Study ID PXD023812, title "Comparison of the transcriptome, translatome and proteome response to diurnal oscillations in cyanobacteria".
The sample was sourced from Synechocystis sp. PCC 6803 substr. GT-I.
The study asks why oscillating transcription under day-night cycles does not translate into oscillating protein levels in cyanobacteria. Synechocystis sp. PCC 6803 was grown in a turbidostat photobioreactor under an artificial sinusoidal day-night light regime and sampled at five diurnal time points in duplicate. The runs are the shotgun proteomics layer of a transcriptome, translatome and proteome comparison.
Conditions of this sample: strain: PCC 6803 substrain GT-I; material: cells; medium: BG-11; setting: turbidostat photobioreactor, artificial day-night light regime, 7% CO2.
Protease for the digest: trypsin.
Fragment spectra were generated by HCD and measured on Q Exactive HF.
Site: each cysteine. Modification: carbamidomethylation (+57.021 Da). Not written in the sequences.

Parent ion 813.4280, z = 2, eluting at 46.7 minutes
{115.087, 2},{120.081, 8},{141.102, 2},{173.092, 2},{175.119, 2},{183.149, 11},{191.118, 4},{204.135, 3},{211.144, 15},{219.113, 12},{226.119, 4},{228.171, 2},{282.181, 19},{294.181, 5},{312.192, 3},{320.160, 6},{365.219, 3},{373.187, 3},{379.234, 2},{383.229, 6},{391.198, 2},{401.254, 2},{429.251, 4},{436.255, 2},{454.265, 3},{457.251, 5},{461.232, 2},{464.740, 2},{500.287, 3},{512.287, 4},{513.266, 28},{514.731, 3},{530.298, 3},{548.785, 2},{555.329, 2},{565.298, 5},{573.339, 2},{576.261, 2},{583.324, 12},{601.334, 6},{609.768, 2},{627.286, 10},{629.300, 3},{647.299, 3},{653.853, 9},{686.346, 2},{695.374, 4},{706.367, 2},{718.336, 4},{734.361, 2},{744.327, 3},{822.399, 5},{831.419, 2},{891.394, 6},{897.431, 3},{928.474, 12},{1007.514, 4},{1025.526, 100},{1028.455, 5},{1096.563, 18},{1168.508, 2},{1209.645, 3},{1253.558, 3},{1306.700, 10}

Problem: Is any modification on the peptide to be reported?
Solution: Modifications to report: none.

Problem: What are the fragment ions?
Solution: 120.081 Imm-F | 173.092 internal AT | 183.149 internal PL-CO | 191.118 a2 | 204.135 y2 | 211.144 internal PL | 219.113 b2 | 282.181 internal PLA | 294.181 internal TPL-H2O | 312.192 internal TPL | 320.160 b3 | 379.234 internal PLAP | 383.229 internal ATPL | 461.232 y4 | 464.740 y9 2+ | 512.287 b5-H2O | 513.266 y10 2+ | 530.298 b5 | 548.785 y11 2+ | 565.298 internal PPLAAD | 573.339 a6 | 576.261 y5 | 583.324 b6-H2O | 601.334 b6 | 647.299 y6 | 653.853 y13 2+ | 695.374 y14-H2O 2+ | 718.336 y7 | 831.419 y8 | 928.474 y9 | 1007.514 y10-H2O | 1025.526 y10 | 1096.563 y11 | 1209.645 y12 | 1306.700 y13

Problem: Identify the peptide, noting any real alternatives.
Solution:
1. FATPLAPPLAADQEGK (0.99)

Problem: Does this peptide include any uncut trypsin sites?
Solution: It has none.

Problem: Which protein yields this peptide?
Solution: ATP-dependent dethiobiotin synthetase BioD (bioD, Q55849), residues 78 to 93.

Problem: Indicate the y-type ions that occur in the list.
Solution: y2, y4, y5, y6, y7, y8, y9, y10, y11, y12 and y13.

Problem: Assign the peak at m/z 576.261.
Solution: At m/z 576.261 the ion is y5, which denotes the last 5 residues (DQEGK), charge 1+.